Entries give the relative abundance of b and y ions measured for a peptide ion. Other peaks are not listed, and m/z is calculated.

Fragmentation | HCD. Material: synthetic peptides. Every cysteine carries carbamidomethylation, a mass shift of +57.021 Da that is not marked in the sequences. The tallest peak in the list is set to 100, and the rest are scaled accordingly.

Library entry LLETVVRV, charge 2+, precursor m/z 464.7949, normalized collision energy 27
> 815.499 → 15.0 [y_7]
> 702.414 → 100.0 [y_6]
> 573.372 → 35.0 [y_5]
> 472.324 → 8.0 [y_4]
> 457.266 → 1.0 [b_4]
> 408.253 → 2.0 [y_7²⁺]
> 373.256 → 9.0 [y_3]
> 356.218 → 4.0 [b_3]
> 274.187 → 5.0 [y_2]
> 227.175 → 31.0 [b_2]
> 118.086 → 1.0 [y_1]

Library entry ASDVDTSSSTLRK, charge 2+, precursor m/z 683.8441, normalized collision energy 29
> 1220.575 → 5.0 [b_12]
> 1208.612 → 11.0 [y_11]
> 1093.585 → 13.0 [y_10]
> 994.516 → 100.0 [y_9]
> 879.489 → 68.0 [y_8]
> 778.442 → 51.0 [y_7]
> 691.410 → 52.0 [y_6]
> 648.326 → 26.0 [y_12²⁺]
> 604.810 → 37.0 [y_11²⁺]
> 604.378 → 21.0 [y_5]
> 589.246 → 12.0 [b_6]
> 547.296 → 40.0 [y_10²⁺]
> 517.346 → 5.0 [y_4]
> 497.762 → 14.0 [y_9²⁺]
> 488.199 → 24.0 [b_5]
> 440.248 → 17.0 [y_8²⁺]
> 416.298 → 4.0 [y_3]
> 373.172 → 23.0 [b_4]
> 303.214 → 4.0 [y_2]
> 274.103 → 73.0 [b_3]
> 159.076 → 6.0 [b_2]
> 147.113 → 6.0 [y_1]

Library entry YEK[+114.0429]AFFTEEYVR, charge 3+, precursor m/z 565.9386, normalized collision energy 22
> 1259.558 → 2.0 [b_9]
> 1130.515 → 3.0 [b_8]
> 1090.520 → 2.0 [y_8]
> 1001.473 → 10.0 [b_7]
> 943.452 → 12.0 [y_7]
> 900.425 → 31.0 [b_6]
> 796.384 → 63.0 [y_6]
> 766.873 → 5.0 [y_11²⁺]
> 753.357 → 27.0 [b_5]
> 702.351 → 34.0 [y_10²⁺]
> 695.336 → 70.0 [y_5]
> 630.283 → 5.0 [b_9²⁺]
> 606.288 → 8.0 [b_4]
> 581.282 → 2.0 [y_9²⁺]
> 566.293 → 100.0 [y_4]
> 565.761 → 11.0 [b_8²⁺]
> 545.764 → 3.0 [y_8²⁺]
> 535.251 → 6.0 [b_3]
> 501.240 → 18.0 [b_7²⁺]
> 472.230 → 18.0 [y_7²⁺]
> 450.716 → 15.0 [b_6²⁺]
> 437.251 → 27.0 [y_3]
> 398.695 → 35.0 [y_6²⁺]
> 377.182 → 5.0 [b_5²⁺]
> 348.172 → 4.0 [y_5²⁺]
> 293.113 → 17.0 [b_2]
> 283.650 → 1.0 [y_4²⁺]
> 274.187 → 8.0 [y_2]
> 175.119 → 10.0 [y_1]